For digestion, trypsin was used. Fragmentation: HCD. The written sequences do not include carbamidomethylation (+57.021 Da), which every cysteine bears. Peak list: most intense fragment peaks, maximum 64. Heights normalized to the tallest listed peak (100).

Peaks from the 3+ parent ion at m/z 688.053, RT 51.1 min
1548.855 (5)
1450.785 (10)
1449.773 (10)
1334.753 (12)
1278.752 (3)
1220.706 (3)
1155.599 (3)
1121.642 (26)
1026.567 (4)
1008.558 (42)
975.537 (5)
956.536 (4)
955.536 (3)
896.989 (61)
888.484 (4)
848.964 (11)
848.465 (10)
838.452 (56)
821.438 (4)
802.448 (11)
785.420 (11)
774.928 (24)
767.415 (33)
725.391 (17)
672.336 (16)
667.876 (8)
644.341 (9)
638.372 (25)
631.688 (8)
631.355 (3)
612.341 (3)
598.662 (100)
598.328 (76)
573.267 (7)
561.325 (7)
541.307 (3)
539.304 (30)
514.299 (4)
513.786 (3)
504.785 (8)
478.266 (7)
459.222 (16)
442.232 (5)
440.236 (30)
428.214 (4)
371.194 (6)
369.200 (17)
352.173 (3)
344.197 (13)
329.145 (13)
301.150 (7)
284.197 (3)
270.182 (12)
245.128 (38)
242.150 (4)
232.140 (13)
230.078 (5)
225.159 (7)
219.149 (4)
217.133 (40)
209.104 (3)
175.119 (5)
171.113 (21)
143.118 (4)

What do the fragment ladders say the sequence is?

At charge 3+, a precursor m/z of 688.053 gives a neutral mass of 2061.137 Da.

The y series is read from the C-terminus and starts from water plus a proton (19.018):
y1 175.119: +156.101 = R
y2 232.140: +57.021 = G
y3 369.200: +137.060 = H
y4 440.236: +71.036 = A
y5 539.304: +99.068 = V
y6 638.372: +99.068 = V
y7 767.415: +129.043 = E
y8 838.452: +71.037 = A
y? 1008.558: +170.106 = a mass that would fit A + V, or G + L/I
y? 1121.642: +113.084 = L/I
y? 1220.706: +99.064 = V
y? 1334.753: +114.047 = a gap consistent with N, or G + G
y? 1449.773: +115.020 = D
y? 1548.855: +99.082 = V
What is left from the last y ion to MH+: 513.29 = a stretch of undetermined residues

b series, reading in from the N-terminus, initial value a proton (1.007):
b2 171.113: +170.106 = a mass that would fit A + V, or G + L/I
b3 270.182: +99.069 = V
b5 514.299: +244.117 = a mass that would fit F + P, or L/I + M
b? 785.420: +271.121 = a mass that would fit D + R

Across the two ladders, b 785.420 to the complement of y 1334.753: 57.02 = G
Across the two ladders, b 785.420 to the complement of y 1220.706: 57.03 = G

What the steps support is [170.106 Da]V[244.117 Da]VDGGVL[170.106 Da]AEVVAHGR; they leave the rest open. Each L may be isoleucine.

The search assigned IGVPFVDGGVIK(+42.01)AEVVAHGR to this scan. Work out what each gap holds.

- IG: calculated 170.106, observed 170.106
- PF: calculated 244.121, observed 244.117
- K(+42.01): calculated 170.106, observed 170.106
Its calculated mass is 2061.137 Da, and the precursor gives 2061.137.

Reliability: 0.90
Peak labels: 143.12 [a2], 171.11 [b2], 175.12 [y1], 209.10 [internal AH], 217.13 [internal PF-CO], 230.08 [internal DGG], 232.14 [y2], 242.15 [internal K(+42.01)A], 245.13 [internal PF], 270.18 [b3], 284.20 [internal IK(+42.01)], 329.15 [internal VDGG], 344.20 [internal VPF], 352.17 [y3-NH3], 369.20 [y3], 371.19 [internal K(+42.01)AE], 440.24 [y4], 459.22 [internal PFVD], 504.79 [y9 2+], 514.30 [b5], 539.30 [y5], 561.33 [y10 2+], 573.27 [internal PFVDGG], 598.33 [y17 3+], 598.66 [y17 3+ iso1], 631.36 [y18 3+], 631.69 [y18 3+ iso1], 638.37 [y6], 667.88 [y13 2+], 725.39 [y14 2+], 767.42 [y7], 774.93 [y15 2+], 785.42 [b8], 838.45 [y8], 848.47 [y16 2+], 848.96 [y16 2+ iso1], 896.99 [y17 2+], 1008.56 [y9], 1121.64 [y10], 1220.71 [y11], 1334.75 [y13], 1449.77 [y14], 1450.79 [y14 iso1], 1548.86 [y15]